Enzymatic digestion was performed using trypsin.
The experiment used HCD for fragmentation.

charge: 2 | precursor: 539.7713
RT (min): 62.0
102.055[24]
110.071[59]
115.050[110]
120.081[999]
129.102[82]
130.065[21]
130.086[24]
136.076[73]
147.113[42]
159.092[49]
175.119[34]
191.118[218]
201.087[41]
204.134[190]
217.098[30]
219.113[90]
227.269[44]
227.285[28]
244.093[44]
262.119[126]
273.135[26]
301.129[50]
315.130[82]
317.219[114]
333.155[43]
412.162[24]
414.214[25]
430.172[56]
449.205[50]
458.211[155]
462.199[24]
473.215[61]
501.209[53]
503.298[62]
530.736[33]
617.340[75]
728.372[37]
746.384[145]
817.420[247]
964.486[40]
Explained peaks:
147.11  y1 +K
204.13  y2 +G
317.22  y3 +L
503.30  y4 +W
617.34  y5 +N
746.38  y6 +E
817.42  y7 +A
964.49  y8 +F
115.05  b1 +(carb)-A
262.12  b2 +F
333.16  b3 +A
462.20  b4 +E
129.10  y1-18
130.09  y1-17
728.37  y6-18
191.12  internal FA-28
201.09  internal AE
219.11  internal FA
244.09  internal EN
273.14  internal NW-28
301.13  internal NW
315.13  internal AEN
412.16  internal ENW-18
414.21  internal NWL
430.17  internal ENW
501.21  internal AENW
102.06  immonium E
120.08  immonium F
159.09  immonium W
ID: (carb)-AFAENWLGK
P(correct): 85%
Lower-ranked matches: something else [15%]
Elemental formula: C50H71N13O14 | Error: +3.4 ppm | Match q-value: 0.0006 | Order taken from the database: none